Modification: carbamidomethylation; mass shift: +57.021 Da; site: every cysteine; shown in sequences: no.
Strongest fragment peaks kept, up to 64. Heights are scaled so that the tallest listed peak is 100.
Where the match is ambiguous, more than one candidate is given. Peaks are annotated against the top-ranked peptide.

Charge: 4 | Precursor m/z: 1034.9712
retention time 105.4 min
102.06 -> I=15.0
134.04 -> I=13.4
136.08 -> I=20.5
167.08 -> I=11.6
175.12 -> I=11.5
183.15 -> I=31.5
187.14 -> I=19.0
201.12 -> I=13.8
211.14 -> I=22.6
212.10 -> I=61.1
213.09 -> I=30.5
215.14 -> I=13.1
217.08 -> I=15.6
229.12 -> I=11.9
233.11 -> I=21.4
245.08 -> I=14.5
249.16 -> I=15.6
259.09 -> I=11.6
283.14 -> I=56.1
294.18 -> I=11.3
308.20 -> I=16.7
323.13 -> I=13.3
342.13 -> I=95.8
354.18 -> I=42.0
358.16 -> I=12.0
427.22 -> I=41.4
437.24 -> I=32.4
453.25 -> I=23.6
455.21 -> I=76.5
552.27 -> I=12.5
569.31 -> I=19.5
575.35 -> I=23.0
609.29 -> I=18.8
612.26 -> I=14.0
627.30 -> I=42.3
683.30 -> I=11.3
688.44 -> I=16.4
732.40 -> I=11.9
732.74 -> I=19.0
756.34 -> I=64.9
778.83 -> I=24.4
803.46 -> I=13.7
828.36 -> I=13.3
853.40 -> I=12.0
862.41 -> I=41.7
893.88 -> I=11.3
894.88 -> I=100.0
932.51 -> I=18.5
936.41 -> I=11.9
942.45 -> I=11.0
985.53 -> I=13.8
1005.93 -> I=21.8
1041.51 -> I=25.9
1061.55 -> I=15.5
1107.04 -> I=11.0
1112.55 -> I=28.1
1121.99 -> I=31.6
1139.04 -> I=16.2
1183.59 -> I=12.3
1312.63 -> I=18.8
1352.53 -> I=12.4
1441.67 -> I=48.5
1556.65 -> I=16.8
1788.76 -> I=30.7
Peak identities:
y1 +D	134.04
y2 +V	233.11
y8	936.41
y12	1352.53
y16	1788.76
y16^2+	894.88
y20^2+	1121.99
b9	942.45
b10 +V	1041.51
b11 +A	1112.55
b12 +A	1183.59
b13 +E	1312.63
b14 +E	1441.67
internal PNA	283.14
internal IPP	308.20
internal PDE	342.13
internal PNAA	354.18
internal IDE	358.16
internal EIPP	437.24
internal PNAAV	453.25
internal PDEI	455.21
internal PDEIP	552.27
internal PPLEGD	609.29
Imm-E	102.06
Leading candidate: LGLGIDEDEVAAEEPNAAVPDEIPPLEGDEDASRMEEVD picked at isotope +1 (fairly high)
PTMs: none
Matched intensity: 48%
Backbone bonds with an ion: 12 of 38
Source protein: Heat shock protein HSP 90-beta (HSP90AB1, P08238)
Taxon: Homo sapiens
Order taken from the database: L1-E9, P15-V19, P20-I23, P24-E27, G28-D31, A32-E37

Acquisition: Source organism: Homo sapiens. Experimental condition: material: T lymphocyte nuclei; silac mix: resting vs IL-2 stimulated 5 min. Fragmentation: HCD.